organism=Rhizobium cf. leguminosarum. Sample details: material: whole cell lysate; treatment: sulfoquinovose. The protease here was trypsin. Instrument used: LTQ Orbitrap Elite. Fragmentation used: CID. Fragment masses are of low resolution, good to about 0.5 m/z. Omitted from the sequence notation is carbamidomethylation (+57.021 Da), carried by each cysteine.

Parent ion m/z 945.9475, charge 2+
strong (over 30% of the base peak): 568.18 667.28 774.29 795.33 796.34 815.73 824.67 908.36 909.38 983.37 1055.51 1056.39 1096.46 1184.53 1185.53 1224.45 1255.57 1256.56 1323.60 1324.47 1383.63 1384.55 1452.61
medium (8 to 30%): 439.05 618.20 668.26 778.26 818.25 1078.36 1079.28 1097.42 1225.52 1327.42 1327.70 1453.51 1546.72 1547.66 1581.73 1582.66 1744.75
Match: GWTYGAAEFLQVEEYK [99%]
Modifications: none
Formula: C89H123N19O27
Precursor error: -1.7 ppm
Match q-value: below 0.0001
From protein: Glutathione-dependent disulfide-bond oxidoreductase (yghU, A0A7M3DIY6)
Residues: 223-238
Precursor neutral mass: 1889.880 Da
Peak identities: 439.05: y3, 568.18: y4, 618.20: b6-H2O, 667.28: y5, 774.29: y13++, 778.26: y6-NH3, 795.33: y6, 796.34: y6 isotope, 818.25: b8-H2O, 824.67: y14++, 908.36: y7, 909.38: y7 isotope, 983.37: b9, 1055.51: y8, 1078.36: b10-H2O, 1096.46: b10, 1097.42: b10 isotope, 1184.53: y9, 1224.45: b11, 1225.52: b11 isotope, 1255.57: y10, 1256.56: y10 isotope, 1323.60: b12, 1324.47: b12 isotope, 1383.63: y12, 1452.61: b13, 1453.51: b13 isotope, 1546.72: y13, 1547.66: y13 isotope, 1581.73: b14, 1582.66: b14 isotope, 1744.75: b15